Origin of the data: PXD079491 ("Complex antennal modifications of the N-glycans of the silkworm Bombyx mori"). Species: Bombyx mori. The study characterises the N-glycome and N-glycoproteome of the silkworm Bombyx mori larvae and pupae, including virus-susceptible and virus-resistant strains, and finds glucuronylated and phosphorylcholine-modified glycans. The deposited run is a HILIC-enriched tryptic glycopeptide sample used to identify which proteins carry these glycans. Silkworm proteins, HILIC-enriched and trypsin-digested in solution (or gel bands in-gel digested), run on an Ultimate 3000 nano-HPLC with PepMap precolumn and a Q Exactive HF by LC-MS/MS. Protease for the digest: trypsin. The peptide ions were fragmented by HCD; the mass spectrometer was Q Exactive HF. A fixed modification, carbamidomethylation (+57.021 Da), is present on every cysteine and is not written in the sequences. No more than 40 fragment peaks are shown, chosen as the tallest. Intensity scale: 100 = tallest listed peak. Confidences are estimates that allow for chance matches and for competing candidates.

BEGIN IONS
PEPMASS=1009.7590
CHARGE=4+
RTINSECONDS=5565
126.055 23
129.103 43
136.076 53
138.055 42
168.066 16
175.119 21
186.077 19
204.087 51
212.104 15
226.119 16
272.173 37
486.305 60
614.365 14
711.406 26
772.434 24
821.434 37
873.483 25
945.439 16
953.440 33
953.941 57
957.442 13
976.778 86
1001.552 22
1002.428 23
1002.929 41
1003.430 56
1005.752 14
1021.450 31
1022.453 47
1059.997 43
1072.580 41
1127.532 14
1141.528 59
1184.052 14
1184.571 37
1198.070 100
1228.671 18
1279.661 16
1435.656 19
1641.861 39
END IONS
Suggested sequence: ASTPHRPVECYHPTGAAGTQYIPNTTGVAQTSAQPTLR
Est. probability: 0.90
Lower-ranked matches: n/a
PTMs: only the fixed ones
Molecular formula: C173H271N53O57S
Theoretical neutral mass: 4034.9657 Da
Bond coverage: 12 of 37
Source protein: Eukaryotic translation initiation factor 4 gamma 3-like (A0A8R2M965)
Position in protein: 23-60
Organism: Bombyx mori
Neutral mass: 4035.007 Da
Order not fixed by the main ion series: A1-H12, P13-G18, T19-Q20, P23-T26, G27-V28, A29-Q30, S32-A33, P35-L37
Annotation: 1198.070 = b22^2, 486.305 = y4, 1141.528 = b21^2, 136.076 = imm(Y), 1059.997 = b20^2, 1072.580 = y10, 1641.861 = y16, 821.434 = y16^2, 873.483 = y8, 772.434 = y7, 175.119 = y1, 1435.656 = b12, 1228.671 = y12, 945.439 = b18^2, 226.119 = int QP, 212.104 = int PN, 614.365 = y5